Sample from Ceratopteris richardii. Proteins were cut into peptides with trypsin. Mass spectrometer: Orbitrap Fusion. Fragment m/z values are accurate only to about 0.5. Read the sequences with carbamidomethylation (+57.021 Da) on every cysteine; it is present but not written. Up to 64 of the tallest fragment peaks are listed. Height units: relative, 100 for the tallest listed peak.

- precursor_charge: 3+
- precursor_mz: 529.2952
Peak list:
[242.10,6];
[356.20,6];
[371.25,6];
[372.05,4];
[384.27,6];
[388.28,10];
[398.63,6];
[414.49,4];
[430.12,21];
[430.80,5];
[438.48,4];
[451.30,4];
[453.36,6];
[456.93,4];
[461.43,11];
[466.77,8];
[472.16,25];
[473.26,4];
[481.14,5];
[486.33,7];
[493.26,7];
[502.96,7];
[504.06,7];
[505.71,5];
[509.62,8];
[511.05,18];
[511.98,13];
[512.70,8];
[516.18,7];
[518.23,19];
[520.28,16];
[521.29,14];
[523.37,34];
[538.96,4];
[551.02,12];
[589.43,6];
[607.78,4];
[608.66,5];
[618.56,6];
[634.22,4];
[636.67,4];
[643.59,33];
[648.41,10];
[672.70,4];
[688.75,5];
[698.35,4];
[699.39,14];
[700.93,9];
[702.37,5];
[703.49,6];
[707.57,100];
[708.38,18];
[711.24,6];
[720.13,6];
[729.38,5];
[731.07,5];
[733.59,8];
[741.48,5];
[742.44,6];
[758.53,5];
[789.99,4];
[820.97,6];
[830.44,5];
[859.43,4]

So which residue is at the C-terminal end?
K = lysine.

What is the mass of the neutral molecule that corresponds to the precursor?
1584.864 Da [(m/z − 1.00728) × 3].

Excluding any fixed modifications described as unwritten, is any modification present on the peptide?
Negative.

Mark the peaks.
648.41 is y5, 430.12 is y7²⁺, 551.02 is y10²⁺, 643.59 is y12²⁺, 707.57 is y13²⁺, 472.16 is y13³⁺, 486.33 is b5, 518.23 is b11²⁺, 523.37 is p-H2O³⁺

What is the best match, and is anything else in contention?
ATQANGGKPLPLYQK - firm

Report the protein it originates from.
Mitochondrial dicarboxylate/tricarboxylate transporter DTC (KP509_15G061500, A0A8T2T409), residues 95 to 109.

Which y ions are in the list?
y5, y7, y10, y12 and y13.

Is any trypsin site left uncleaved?
None present.

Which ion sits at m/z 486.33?
The signal at m/z 486.33 corresponds to b5, namely the first 5 residues (ATQAN), charge 1+.